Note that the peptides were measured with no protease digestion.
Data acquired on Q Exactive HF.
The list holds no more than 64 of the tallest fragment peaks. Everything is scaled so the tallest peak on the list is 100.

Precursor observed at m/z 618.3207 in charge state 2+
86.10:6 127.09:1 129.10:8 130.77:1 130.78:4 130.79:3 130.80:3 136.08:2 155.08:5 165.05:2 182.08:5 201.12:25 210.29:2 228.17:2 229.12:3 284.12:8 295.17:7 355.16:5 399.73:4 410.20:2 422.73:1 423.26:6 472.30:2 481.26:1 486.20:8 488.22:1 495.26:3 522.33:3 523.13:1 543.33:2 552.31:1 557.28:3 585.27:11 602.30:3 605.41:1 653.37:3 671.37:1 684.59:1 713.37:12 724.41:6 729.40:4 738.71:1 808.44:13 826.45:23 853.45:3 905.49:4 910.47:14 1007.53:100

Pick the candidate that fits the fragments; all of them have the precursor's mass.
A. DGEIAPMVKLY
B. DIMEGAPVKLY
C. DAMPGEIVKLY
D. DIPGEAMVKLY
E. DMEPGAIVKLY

Option: D; peptide: DIPGEAMVKLY.

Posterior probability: 99%
Annotation: 86.10 [imm L/I], 127.09 [int PG-CO], 136.08 [imm Y], 155.08 [int PG], 182.08 [y1], 201.12 [a2], 228.17 [int VK], 229.12 [b2], 284.12 [int PGE], 295.17 [y2], 355.16 [int PGEA], 423.26 [y3], 472.30 [int MVKL], 486.20 [int PGEAM], 495.26 [y9-H2O++], 522.33 [y4], 585.27 [int PGEAMV], 653.37 [y5], 724.41 [y6], 853.45 [y7], 910.47 [y8], 1007.53 [y9]